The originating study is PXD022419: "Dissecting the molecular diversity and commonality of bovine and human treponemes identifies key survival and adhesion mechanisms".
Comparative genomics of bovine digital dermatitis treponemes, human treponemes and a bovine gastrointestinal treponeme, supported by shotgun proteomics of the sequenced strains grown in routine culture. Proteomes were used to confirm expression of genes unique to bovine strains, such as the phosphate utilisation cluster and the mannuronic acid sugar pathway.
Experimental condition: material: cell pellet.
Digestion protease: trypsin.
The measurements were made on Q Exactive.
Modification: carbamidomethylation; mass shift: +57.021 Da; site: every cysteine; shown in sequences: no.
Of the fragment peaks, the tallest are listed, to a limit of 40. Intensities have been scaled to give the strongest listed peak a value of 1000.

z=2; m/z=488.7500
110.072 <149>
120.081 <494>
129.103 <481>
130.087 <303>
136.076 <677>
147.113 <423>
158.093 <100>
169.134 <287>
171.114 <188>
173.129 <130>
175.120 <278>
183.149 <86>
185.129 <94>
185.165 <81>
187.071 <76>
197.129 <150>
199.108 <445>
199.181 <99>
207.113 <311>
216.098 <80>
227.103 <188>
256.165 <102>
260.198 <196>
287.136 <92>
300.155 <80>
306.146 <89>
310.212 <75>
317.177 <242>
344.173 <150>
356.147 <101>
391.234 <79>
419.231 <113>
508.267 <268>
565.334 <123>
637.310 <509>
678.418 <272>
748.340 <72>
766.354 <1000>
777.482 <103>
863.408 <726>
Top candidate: IPEEFWR
Match confidence: 75%
Alternative assignments: LPEEFWR 25%
I/L variants: identical fragment masses.
Neutral mass: 975.485 Da
Assigned peaks, assuming the first:
120.08 immonium F
158.09 y1-NH3
175.12 y1
183.15 a2
344.17 y2-NH3
356.15 int. PEE
508.27 y3
637.31 y4
748.34 y5-H2O
766.35 y5
863.41 y6